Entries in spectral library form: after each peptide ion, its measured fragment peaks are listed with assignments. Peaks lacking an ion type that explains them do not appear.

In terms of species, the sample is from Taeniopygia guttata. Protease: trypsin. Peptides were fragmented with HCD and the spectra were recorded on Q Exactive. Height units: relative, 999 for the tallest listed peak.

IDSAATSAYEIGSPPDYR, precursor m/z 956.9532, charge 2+
136.075	29 imm Y
143.081	23 internal AA
159.076	37 internal SA
173.092	25 internal AT
175.119	106 y1+
185.091	21 internal SP
201.124	41 a2+
229.118	157 b2+
230.112	22 internal SAA
242.113	24 internal GSP
256.091	108 internal DSA-H2O
274.104	135 internal DSA
298.139	108 b3-H2O+
316.149	123 b3+
331.161	25 internal SAAT
338.182	999 y2+
345.140	267 internal DSAA
369.176	79 b4-H2O+
387.185	29 b4+
453.209	71 y3+
458.222	28 b5+
541.260	27 b6-H2O+
550.257	32 y4+
628.291	35 b7-H2O+
630.285	42 y5-NH3+
646.301	26 b7+
647.315	731 y5+
699.325	71 b8-H2O+
734.350	152 y6+
791.368	622 y7+
904.453	293 y8+
991.425	28 b10-H2O+
1033.493	264 y9+
1196.556	458 y10+
1267.596	221 y11+
1354.628	323 y12+
1455.674	333 y13+
Confidence in the match: 99%

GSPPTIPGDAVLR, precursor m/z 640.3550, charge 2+
143.118	107 internal AV-CO
155.081	23 internal PG
167.118	22 internal PP-CO
171.113	84 internal AV
175.119	172 y1+
181.097	86 internal PT-H2O
185.092	25 internal SP
187.144	72 internal TI-CO
195.113	53 internal PP
197.128	54 internal TI-H2O
199.108	125 internal PT
215.138	59 internal TI
224.103	101 b3-H2O+
242.113	23 b3+
268.163	23 internal IPG
278.150	63 internal PPT-H2O
296.161	138 internal PPT
364.210	21 y7++
409.244	130 internal PPTI
440.215	23 b5+
458.307	112 y4+
519.802	53 y10++
525.305	23 a6+
535.288	96 b6-H2O+
553.300	107 b6+
568.326	487 y11++
727.410	999 y7+
840.492	68 y8+
941.545	123 y9+
1038.593	389 y10+
Confidence in the match: 99%